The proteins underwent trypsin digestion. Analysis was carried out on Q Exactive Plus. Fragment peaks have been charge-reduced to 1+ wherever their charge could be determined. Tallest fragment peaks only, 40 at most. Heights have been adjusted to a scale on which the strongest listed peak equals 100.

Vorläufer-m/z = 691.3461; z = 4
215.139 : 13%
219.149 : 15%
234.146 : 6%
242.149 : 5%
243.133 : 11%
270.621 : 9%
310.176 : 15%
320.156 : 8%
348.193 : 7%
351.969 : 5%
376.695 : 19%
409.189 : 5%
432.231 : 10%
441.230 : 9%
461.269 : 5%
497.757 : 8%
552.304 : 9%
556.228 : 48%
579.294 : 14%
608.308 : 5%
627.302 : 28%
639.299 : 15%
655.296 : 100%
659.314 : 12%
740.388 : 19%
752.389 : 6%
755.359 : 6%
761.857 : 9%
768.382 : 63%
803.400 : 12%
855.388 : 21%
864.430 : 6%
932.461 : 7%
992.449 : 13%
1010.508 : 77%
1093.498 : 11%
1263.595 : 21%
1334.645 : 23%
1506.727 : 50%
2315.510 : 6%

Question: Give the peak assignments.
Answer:
215.139 internal IT
242.149 internal AGI
243.133 internal LE
310.176 y2
348.193 internal FVT
409.189 b3
432.231 b7-H2O^2
441.230 b7^2
552.304 y4
556.228 b4
579.294 b9^2
627.302 a5
655.296 b5
659.314 y12-NH3^2
740.388 a6
768.382 b6
803.400 y15^2
855.388 y7
864.430 b7-NH3
932.461 y17-H2O^2
992.449 y8
1010.508 b8
1093.498 y9
1263.595 y11
1334.645 y12
1506.727 y14

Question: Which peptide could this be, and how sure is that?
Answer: RDHM[+15.9949]VLLEFVTAAGITHGMDELYK [secure]